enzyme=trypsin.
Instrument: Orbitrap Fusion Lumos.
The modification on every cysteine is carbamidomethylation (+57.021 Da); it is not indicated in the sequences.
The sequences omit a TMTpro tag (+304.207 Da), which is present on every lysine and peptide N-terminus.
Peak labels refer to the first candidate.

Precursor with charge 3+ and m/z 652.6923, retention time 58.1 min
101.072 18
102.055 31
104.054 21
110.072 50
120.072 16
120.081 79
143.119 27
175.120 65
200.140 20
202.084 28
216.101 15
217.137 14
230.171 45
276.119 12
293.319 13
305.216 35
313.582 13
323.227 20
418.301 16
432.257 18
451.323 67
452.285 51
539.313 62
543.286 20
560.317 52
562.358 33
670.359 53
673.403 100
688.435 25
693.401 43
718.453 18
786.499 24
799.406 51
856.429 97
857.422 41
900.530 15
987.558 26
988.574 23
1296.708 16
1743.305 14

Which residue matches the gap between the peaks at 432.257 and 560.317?
The match is glutamine (Q): gap 128.060, residue mass 128.059.

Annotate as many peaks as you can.
175.120: y_1 +R, 432.257: y_4 +SGI, 560.317: y_5 +Q, 673.403: y_6 +L, 900.530: y_8 +NI, 987.558: y_9 +S, 452.285: b_1 +F, 539.313: b_2 +S, 670.359: b_3 +M, 799.406: b_4 +E, 856.429: b_5 +G, 543.286: y_5-NH3, 202.084: internal SN, 216.101: internal QS, 101.072: immonium Q, 102.055: immonium E, 104.054: immonium M, 120.081: immonium F, 305.216: tag ion

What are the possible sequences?
FSMEGISNILQSGIR
Confidence: 0.99

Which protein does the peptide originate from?
Fasciculation and elongation protein zeta-1 (Fez1, Q8K0X8), residues 315 to 329.